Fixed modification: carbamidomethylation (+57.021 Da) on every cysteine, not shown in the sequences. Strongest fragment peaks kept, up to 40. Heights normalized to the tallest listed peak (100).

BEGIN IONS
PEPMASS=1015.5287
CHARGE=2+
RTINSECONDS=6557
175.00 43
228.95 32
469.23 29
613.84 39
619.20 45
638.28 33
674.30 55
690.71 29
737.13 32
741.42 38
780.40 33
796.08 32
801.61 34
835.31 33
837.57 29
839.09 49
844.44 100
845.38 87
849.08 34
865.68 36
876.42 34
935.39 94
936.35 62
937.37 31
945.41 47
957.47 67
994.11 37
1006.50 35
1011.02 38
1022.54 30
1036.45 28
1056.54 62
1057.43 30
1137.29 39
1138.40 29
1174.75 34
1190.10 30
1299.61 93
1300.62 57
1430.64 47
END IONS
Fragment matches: 175.00 [y1]; 228.95 [b2]; 674.30 [y6]; 780.40 [y15++]; 844.44 [y8]; 957.47 [y9]; 1006.50 [precursor-H2O++]; 1056.54 [y10]; 1057.43 [y10 isotope]; 1299.61 [y13]; 1300.62 [y13 isotope]; 1430.64 [y14]
ID: DLLEEMGGEVIGLASIIDR - 99%
PTMs: none | Molecular formula: C87H148N22O31S | Intensity explained: 37% | Backbone bonds with an ion: 9 of 18 | Observed mass: 2029.043 Da

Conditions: The analysed material came from Filifactor alocis. The sample: material: cells; medium: fastidious anaerobe agar; time: 3 days; extract: tryptic digest (PreOmics iST). Peptides were produced with trypsin as the protease. Measured on Orbitrap Fusion (HCD). Low-resolution MS/MS; allow 0.5 m/z on fragment masses.